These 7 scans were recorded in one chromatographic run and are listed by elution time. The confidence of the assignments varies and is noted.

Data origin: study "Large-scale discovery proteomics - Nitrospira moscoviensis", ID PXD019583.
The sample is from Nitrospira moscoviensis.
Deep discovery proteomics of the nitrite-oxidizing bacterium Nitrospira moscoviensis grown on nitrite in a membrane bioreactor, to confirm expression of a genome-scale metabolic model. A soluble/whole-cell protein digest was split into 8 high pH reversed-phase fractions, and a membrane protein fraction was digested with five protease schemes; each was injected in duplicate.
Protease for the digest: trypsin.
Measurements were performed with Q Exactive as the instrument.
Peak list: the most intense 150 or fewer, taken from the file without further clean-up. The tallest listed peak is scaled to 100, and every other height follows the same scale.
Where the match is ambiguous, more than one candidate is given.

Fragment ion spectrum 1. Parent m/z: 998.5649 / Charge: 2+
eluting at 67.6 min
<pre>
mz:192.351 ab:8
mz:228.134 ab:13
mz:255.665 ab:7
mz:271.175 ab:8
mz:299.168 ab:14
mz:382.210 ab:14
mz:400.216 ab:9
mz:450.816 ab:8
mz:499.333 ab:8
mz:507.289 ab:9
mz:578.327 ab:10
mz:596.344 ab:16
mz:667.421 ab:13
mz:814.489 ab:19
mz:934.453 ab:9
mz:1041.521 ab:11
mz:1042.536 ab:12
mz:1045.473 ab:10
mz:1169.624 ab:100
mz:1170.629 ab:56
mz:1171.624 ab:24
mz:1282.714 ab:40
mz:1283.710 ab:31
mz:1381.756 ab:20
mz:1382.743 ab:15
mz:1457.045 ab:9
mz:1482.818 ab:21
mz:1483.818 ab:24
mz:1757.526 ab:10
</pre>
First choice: AVGATLTVIPEEFPARPVK isolated at M+1 [confident, 99%]
What each peak is: 228.134 b3 | 271.175 a4 | 299.168 b4 | 382.210 b5-H2O | 400.216 b5 | 499.333 y4 | 596.344 b7-H2O | 667.421 y6 | 814.489 y7 | 1169.624 y10 | 1170.629 y10 iso1 | 1171.624 y10 iso2 | 1282.714 y11 | 1283.710 y11 iso1 | 1381.756 y12 | 1482.818 y13 | 1483.818 y13 iso1

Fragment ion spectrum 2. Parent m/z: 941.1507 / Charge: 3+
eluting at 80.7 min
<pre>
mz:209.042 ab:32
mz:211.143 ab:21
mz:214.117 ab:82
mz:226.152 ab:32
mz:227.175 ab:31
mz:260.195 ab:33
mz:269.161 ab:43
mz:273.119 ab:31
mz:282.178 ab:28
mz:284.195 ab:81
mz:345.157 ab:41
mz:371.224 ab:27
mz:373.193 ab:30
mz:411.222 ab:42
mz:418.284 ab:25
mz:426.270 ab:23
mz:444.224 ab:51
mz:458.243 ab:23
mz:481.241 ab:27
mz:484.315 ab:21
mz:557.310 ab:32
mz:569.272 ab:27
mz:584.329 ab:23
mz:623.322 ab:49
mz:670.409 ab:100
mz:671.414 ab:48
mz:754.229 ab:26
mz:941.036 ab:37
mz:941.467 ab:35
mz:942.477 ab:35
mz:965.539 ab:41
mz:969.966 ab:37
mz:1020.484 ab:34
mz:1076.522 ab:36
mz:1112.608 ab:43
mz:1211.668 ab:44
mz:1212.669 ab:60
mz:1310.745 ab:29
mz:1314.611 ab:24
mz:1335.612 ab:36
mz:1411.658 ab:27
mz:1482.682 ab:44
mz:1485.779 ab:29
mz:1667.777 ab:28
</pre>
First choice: AAAMVLIITGNVGKFGTGQHTW[+15.9949]AGNYK [doubtful, 35%]
What each peak is: 214.117 b3 | 273.119 int TGN | 345.157 b4 | 444.224 b5 | 481.241 y4 | 557.310 b6 | 1076.522 y20^2+ | 1211.668 b13 | 1212.669 b13 iso1 | 1335.612 y12 | 1482.682 y13 | 1667.777 y15

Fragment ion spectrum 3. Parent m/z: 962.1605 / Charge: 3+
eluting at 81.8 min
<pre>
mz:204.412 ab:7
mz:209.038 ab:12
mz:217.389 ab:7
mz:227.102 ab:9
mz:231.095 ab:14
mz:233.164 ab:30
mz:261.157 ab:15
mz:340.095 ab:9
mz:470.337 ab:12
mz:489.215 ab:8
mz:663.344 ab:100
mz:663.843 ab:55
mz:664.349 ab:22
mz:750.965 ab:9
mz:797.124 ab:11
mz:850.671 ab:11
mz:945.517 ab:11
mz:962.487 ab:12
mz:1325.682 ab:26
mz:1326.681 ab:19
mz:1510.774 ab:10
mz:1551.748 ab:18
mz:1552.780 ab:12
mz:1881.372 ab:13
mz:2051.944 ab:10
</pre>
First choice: FLADGLTGLTELTPEPPADGSSASGKPVR isolated at M+1 [tentative, 60%]
What each peak is: 227.102 int PE | 233.164 a2 | 261.157 b2 | 663.344 y14^2+ | 663.843 y14^2+ iso1 | 664.349 y14^2+ iso2 | 945.517 y10 | 1325.682 y14 | 1326.681 y14 iso1 | 1551.748 y16

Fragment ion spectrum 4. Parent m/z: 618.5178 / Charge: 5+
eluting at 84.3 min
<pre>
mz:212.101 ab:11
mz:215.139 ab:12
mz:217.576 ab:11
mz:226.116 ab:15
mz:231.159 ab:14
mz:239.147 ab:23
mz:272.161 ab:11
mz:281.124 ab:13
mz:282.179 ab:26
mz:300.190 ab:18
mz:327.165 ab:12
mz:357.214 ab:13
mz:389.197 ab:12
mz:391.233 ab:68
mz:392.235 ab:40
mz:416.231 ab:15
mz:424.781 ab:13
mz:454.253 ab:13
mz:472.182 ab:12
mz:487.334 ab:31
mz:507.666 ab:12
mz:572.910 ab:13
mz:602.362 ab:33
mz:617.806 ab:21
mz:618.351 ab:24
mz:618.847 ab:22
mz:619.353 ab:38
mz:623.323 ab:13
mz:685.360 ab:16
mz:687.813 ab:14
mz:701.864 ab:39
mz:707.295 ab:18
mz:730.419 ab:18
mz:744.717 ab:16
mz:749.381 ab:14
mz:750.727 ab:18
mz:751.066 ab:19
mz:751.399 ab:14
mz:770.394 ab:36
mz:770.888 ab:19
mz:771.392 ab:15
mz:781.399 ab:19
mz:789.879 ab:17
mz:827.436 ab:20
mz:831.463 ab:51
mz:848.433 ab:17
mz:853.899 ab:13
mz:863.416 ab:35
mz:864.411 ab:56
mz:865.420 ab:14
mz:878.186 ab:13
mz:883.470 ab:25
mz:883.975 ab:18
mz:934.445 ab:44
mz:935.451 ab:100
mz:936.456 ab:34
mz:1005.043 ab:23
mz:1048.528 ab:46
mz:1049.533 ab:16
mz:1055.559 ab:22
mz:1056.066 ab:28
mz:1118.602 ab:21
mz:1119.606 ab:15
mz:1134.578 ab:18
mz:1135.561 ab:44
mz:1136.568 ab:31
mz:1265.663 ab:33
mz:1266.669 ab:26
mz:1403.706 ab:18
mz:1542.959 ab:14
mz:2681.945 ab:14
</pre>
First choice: AQESGFSIGTTGSVLIHHFGMVTQDAIKR isolated at M+1 [fairly confident, 90%]
What each peak is: 272.161 int IGT | 282.179 int SVL-H2O | 300.190 int SVL | 357.214 int GSVL | 416.231 y7^2+ | 487.334 y4 | 602.362 y5 | 701.864 y12^2+ | 707.295 b7 | 730.419 y6 | 770.394 y13^2+ | 831.463 y7 | 883.470 y15^2+ | 883.975 y15^2+ iso1 | 1005.043 y18^2+ | 1055.559 y19^2+ | 1056.066 y19^2+ iso1 | 1118.602 y10 | 1119.606 y10 iso1 | 1134.578 y21^2+ | 1265.663 y11 | 1266.669 y11 iso1

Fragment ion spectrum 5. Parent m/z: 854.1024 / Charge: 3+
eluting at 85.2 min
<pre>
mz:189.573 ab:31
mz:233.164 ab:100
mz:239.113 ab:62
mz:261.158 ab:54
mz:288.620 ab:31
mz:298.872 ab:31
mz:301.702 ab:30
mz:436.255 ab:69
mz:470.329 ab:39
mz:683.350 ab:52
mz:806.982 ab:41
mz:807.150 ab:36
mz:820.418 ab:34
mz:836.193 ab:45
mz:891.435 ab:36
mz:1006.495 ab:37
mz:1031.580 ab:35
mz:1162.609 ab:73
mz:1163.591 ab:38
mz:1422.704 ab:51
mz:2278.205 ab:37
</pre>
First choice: FIAQTPSKFDYVSLAAHYTPFR isolated at M+1 [tentative, 60%]
What each peak is: 233.164 a2 | 261.158 b2 | 683.350 y5 | 820.418 y6 | 891.435 y7 | 1162.609 y10

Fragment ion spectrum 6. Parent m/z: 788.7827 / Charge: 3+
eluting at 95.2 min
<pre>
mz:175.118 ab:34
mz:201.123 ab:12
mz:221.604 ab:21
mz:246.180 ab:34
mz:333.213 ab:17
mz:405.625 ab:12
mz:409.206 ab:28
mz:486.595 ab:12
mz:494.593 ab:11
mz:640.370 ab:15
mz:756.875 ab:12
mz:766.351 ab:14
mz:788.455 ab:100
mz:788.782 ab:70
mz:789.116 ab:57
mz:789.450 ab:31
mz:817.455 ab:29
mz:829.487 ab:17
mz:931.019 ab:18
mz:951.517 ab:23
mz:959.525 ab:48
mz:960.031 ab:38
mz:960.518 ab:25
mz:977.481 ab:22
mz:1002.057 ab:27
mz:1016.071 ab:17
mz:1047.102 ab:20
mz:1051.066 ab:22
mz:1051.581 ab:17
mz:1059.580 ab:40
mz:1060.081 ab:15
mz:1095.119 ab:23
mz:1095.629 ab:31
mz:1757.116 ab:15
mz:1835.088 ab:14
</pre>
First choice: LGVRAAYMLIRNFAGVQGLSVK isolated at M+1 [tentative, 60%]
What each peak is: 246.180 y2 | 333.213 y3 | 788.455 prec^3+ | 817.455 b15^2+ | 931.019 b17^2+ | 959.525 b18^2+ | 960.031 b18^2+ iso1 | 1016.071 b19^2+ | 1051.066 b20-NH3^2+ | 1059.580 b20^2+ | 1060.081 b20^2+ iso1

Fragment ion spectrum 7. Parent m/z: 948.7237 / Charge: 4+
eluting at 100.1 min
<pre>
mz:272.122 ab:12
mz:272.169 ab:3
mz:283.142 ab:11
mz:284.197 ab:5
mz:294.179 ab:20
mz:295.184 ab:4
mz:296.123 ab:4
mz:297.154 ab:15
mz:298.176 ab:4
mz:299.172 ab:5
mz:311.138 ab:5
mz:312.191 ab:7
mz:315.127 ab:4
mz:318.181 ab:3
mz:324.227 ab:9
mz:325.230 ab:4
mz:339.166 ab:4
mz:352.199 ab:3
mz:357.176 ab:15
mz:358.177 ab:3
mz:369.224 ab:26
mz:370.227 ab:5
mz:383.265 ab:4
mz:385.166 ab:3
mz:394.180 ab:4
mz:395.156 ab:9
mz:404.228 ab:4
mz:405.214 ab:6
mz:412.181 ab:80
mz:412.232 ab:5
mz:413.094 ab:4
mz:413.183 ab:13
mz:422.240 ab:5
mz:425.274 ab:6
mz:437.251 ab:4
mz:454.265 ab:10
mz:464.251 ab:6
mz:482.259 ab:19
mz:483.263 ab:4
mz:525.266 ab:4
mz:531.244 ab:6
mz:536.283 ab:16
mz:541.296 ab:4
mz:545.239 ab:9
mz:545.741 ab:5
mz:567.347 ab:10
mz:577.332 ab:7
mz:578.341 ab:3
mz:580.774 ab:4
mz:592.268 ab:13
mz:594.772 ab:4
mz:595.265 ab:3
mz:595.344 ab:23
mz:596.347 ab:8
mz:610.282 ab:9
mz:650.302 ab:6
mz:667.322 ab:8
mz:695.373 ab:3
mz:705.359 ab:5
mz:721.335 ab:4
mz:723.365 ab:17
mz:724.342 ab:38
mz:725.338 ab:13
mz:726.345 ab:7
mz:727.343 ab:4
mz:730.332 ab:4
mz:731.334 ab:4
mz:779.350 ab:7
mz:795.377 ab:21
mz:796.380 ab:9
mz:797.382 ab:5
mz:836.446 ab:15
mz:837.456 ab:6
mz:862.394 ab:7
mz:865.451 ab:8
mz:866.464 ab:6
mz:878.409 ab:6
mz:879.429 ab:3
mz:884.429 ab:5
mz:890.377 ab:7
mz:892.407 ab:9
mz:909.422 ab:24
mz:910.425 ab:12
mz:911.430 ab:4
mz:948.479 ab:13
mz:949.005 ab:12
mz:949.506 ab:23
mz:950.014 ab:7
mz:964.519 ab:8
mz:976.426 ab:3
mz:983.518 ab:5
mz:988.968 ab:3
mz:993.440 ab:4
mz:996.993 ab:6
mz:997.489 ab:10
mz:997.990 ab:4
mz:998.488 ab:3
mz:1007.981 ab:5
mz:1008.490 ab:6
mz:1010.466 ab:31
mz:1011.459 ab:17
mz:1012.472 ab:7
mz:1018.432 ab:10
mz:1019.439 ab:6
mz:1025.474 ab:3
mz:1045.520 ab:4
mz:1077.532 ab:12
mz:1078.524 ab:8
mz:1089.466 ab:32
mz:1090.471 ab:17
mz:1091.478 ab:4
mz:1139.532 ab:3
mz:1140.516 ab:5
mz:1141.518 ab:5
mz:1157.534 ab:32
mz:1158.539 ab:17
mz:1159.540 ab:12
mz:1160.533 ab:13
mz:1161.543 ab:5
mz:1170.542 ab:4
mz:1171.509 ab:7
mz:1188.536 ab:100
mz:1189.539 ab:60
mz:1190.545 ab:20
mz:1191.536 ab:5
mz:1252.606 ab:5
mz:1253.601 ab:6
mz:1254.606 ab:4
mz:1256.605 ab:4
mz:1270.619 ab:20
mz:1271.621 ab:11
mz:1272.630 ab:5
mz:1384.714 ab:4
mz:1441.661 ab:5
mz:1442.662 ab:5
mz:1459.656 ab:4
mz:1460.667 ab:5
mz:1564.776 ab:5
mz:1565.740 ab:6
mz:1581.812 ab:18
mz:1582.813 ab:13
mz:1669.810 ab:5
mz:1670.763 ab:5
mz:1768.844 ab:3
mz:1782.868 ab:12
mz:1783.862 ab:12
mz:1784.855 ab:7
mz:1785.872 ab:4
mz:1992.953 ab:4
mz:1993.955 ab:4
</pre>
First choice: YFEQQGHQAVPSSPLIP[+15.9949]QADPTLLFTNAGMNQFK isolated at M+1 [tentative, 45%]; alternatively YFEQQGHQAVPSSP[+15.9949]LIPQADPTLLFTNAGMNQFK isolated at M+1 [tentative, 45%]
The doubt is over which residue is modified.
What each peak is under the best match: 272.122 int PSS | 283.142 a2 | 294.179 y2 | 295.184 y2 iso1 | 298.176 int SPL | 299.172 int QAV | 311.138 b2 | 312.191 int PTL | 315.127 int QAD | 324.227 int PLI | 325.230 int PLI iso1 | 394.180 int GHQA | 404.228 y3-H2O | 405.214 y3-NH3 | 412.181 a3 | 413.183 a3 iso1 | 422.240 y3 | 425.274 int PTLL | 482.259 int PSSPL | 483.263 int PSSPL iso1 | 536.283 y4 | 545.239 b9^2+ | 545.741 b9^2+ iso1 | 594.772 b10^2+ | 595.344 int PSSPLI | 596.347 int PSSPLI iso1 | 650.302 y5-NH3 | 667.322 y5 | 721.335 b13-H2O^2+ | 724.342 y6 | 730.332 b13^2+ | 795.377 y7 | 796.380 y7 iso1 | 797.382 y7 iso2 | 884.429 y16^2+ | 890.377 b7 | 892.407 y8-NH3 | 909.422 y8 | 910.425 y8 iso1 | 911.430 y8 iso2 | 993.440 y9-NH3 | 1010.466 y9 | 1018.432 b8 | 1019.439 b8 iso1 | 1089.466 b9 | 1090.471 b9 iso1 | 1091.478 b9 iso2 | 1139.532 y10-H2O | 1140.516 y10-NH3 | 1141.518 y10-NH3 iso1 | 1157.534 y10 | 1158.539 y10 iso1 | 1159.540 y10 iso2 | 1160.533 y10 iso3 | 1170.542 b10-H2O | 1171.509 b10-NH3 | 1188.536 b10 | 1189.539 b10 iso1 | 1190.545 b10 iso2 | 1252.606 y11-H2O | 1253.601 y11-NH3 | 1254.606 y11-NH3 iso1 | 1270.619 y11 | 1271.621 y11 iso1 | 1272.630 y11 iso2 | 1441.661 b13-H2O | 1442.662 b13-H2O iso1 | 1459.656 b13 | 1460.667 b13 iso1 | 1564.776 y14-NH3 | 1581.812 y14 | 1582.813 y14 iso1 | 1669.810 b15 | 1782.868 b16 | 1783.862 b16 iso1 | 1784.855 b16 iso2 | 1785.872 b16 iso3